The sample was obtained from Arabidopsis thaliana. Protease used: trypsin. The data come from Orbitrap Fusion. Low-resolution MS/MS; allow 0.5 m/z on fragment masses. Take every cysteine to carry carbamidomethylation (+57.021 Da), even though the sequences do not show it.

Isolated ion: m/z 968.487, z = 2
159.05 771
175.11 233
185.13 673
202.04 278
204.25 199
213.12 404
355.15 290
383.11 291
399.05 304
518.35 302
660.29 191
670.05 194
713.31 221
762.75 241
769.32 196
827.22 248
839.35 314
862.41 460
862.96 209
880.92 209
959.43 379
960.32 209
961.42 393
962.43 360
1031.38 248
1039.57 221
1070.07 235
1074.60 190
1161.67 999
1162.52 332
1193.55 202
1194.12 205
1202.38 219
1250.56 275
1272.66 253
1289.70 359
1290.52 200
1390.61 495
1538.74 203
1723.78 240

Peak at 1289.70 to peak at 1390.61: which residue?
The distance between the peaks is 100.91, which fits the residue mass of threonine (T), 101.05.

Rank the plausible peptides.
LVADFTQSLNNAEEEKK (confident)

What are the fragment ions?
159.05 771 unassigned
175.11 233 unassigned
185.13 673 a2
202.04 278 unassigned
204.25 199 unassigned
213.12 404 b2
355.15 290 unassigned
383.11 291 unassigned
399.05 304 b4
518.35 302 a5
660.29 191 unassigned
670.05 194 unassigned
713.31 221 unassigned
762.75 241 unassigned
769.32 196 y13(2+)
827.22 248 y14(2+)
839.35 314 unassigned
862.41 460 b8
862.96 209 unassigned
880.92 209 unassigned
959.43 379 parent-H2O(2+)
960.32 209 unassigned
961.42 393 y8
962.43 360 unassigned
1031.38 248 unassigned
1039.57 221 unassigned
1070.07 235 unassigned
1074.60 190 y9
1161.67 999 y10
1162.52 332 y10 isotope
1193.55 202 unassigned
1194.12 205 unassigned
1202.38 219 unassigned
1250.56 275 unassigned
1272.66 253 y11-NH3
1289.70 359 y11
1290.52 200 y11 isotope
1390.61 495 y12
1538.74 203 unassigned
1723.78 240 y15

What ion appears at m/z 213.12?
That's b2 at m/z 213.12, in other words the first 2 residues (LV), charge 1+.